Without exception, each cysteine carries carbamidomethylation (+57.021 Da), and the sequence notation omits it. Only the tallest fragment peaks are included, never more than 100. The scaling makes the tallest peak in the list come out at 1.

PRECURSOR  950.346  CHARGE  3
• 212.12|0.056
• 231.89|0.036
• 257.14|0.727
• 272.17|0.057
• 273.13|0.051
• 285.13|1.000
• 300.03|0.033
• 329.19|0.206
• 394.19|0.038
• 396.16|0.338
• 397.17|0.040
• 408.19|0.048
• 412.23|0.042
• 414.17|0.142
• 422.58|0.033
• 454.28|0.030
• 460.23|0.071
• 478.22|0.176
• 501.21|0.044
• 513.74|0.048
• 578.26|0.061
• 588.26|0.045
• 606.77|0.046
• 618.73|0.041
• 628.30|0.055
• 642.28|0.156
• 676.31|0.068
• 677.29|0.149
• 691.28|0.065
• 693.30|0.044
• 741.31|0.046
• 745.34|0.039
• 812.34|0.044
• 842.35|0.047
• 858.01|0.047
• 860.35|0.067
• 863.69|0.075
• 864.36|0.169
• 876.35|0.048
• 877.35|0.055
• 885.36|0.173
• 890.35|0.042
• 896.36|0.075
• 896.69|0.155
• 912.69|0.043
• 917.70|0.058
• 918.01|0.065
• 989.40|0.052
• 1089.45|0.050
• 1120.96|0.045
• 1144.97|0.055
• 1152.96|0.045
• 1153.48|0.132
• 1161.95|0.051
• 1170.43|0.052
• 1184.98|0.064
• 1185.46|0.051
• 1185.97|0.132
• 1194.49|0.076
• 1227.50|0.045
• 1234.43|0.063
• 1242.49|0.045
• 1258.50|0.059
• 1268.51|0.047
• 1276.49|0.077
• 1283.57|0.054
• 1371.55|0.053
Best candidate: HFESTGRAS[Phospho]AEGASM[Oxidation]M[Oxidation]EDS[Phospho]SEMGPR
Match confidence: 0.75
Lower-ranked matches: HFEST[Phospho]GRASAEGASM[Oxidation]M[Oxidation]EDS[Phospho]SEMGPR (confidence 0.10); HFES[Phospho]TGRASAEGASM[Oxidation]M[Oxidation]EDS[Phospho]SEMGPR (confidence 0.05); HFESTGRAS[Phospho]AEGASM[Oxidation]M[Oxidation]EDSS[Phospho]EMGPR (confidence 0.05)
These differ only in where the modification sits.
Identified fragments for the leading candidate: 272.17 (y2); 329.19 (y3); 460.23 (y4); 676.31 (y6); 285.13 (b2); 414.17 (b3); 501.21 (b4); 408.19 (b7++); 691.28 (b13++); 860.35 (y8-H3PO4); 989.40 (y9-H3PO4); 396.16 (b3-H2O); 478.22 (b9-H3PO4++); 513.74 (b10-H3PO4++); 578.26 (b11-H3PO4++); 618.73 (b11-NH3++); 606.77 (b12-H3PO4++); 1283.57 (b13-H3PO4); 642.28 (b13-H3PO4++); 257.14 (a2); 917.70 (precursor-H3PO4+++); 397.17 (b3-H2O iso1)

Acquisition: Taxonomy: Xenopus tropicalis. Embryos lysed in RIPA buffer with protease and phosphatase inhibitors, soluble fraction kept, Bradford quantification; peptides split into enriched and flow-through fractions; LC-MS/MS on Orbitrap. Sample details: material: whole embryo lysate, soluble fraction; genotype: wild type; treatment: uninjected control; time: stage 11.5. Instrument | LTQ Orbitrap Elite.